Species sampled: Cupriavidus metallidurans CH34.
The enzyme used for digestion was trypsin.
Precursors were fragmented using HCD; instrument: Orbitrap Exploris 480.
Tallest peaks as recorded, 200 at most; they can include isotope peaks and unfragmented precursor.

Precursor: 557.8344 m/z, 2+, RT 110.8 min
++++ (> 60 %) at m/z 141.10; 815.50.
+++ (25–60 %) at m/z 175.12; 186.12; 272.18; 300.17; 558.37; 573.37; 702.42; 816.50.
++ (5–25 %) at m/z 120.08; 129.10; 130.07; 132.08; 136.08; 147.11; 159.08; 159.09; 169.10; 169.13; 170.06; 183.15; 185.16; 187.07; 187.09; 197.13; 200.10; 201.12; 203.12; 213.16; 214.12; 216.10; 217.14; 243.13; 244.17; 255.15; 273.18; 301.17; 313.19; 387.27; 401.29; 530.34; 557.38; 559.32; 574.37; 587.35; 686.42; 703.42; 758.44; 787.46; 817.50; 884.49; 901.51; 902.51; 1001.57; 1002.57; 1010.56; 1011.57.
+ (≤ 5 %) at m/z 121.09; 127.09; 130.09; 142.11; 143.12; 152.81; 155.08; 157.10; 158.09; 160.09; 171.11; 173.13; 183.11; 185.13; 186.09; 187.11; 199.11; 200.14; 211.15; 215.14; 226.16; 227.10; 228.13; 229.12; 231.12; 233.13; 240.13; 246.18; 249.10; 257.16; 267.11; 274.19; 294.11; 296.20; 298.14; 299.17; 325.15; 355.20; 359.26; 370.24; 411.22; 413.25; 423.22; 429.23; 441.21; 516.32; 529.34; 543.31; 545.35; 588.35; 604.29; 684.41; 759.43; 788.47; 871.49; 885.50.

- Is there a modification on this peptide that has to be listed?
  None.

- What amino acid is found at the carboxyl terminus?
  Arginine (R).

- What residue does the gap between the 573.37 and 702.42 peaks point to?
  The spacing of 129.05 matches glutamate (E), whose residue mass is 129.04.

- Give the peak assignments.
  - 175.12: y1
- 274.19: y2
- 387.27: y3
- 573.37: y5
- 702.42: y6
- 815.50: y7
- 1001.57: y8
- 300.17: b2
- 413.25: b3
- 158.09: y1-NH3
- 257.16: y2-NH3
- 370.24: y3-NH3
- 684.41: y6-H2O
- 272.18: a2
- 159.09: Imm-W
- 160.09: Imm-W 13C
- 273.18: a2 13C
- 301.17: b2 13C
- 574.37: y5 13C
- 703.42: y6 13C
- 816.50: y7 13C
- 817.50: y7 13C2
- 1002.57: y8 13C

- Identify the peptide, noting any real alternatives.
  {"IWLESVIVR": "very high"}

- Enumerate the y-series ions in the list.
  y1, y2, y3, y5, y6, y7 and y8.

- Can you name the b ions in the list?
  b2 and b3.

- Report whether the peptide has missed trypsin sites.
  There are none.

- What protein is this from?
  Transcriptional regulator, GntR-family (HTH) (Rmet_5532, Q1LBT5), residues 123 to 131.